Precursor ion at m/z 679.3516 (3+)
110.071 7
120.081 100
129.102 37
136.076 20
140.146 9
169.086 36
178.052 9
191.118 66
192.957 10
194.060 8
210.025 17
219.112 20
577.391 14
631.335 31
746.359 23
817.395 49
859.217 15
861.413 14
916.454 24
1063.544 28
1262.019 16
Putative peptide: AFSTKPQNVFVADGVHYR
P(correct): 0.90
Chemical formula: C93H138N26O26
Theoretical neutral mass: 2035.0276 Da
Error: +2.7 ppm
Protein: Inner membrane protein-like (Synpcc7942_1617, Q31MS2)
Residues: 145-162
Species: Synechococcus elongatus
Order not shown by the fragments: A1-F2, S3-V9, G14-R18
Ions assigned:
110.071 7 Imm-H
120.081 100 Imm-F
129.102 37 unknown
136.076 20 Imm-Y
140.146 9 unknown
169.086 36 unknown
178.052 9 unknown
191.118 66 a2
192.957 10 unknown
194.060 8 unknown
210.025 17 unknown
219.112 20 b2
577.391 14 unknown
631.335 31 y5
746.359 23 y6
817.395 49 y7
859.217 15 unknown
861.413 14 unknown
916.454 24 y8
1063.544 28 y9
1262.019 16 unknown

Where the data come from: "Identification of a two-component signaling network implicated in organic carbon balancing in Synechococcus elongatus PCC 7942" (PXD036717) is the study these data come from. The sample was prepared from Synechococcus elongatus PCC 7942 = FACHB-805. Conditions of this sample: strain: PCC 7942; material: cells; genotype: sucrose export strain (CscB-SPS); extract: streptavidin-enriched biotinylated proteins; comparison: RpaA-APEX2 bait versus parent strain without fusion. Proteins were proteolysed with trypsin. The instrument was Q Exactive. Fragment peaks have been charge-reduced to 1+ wherever their charge could be determined.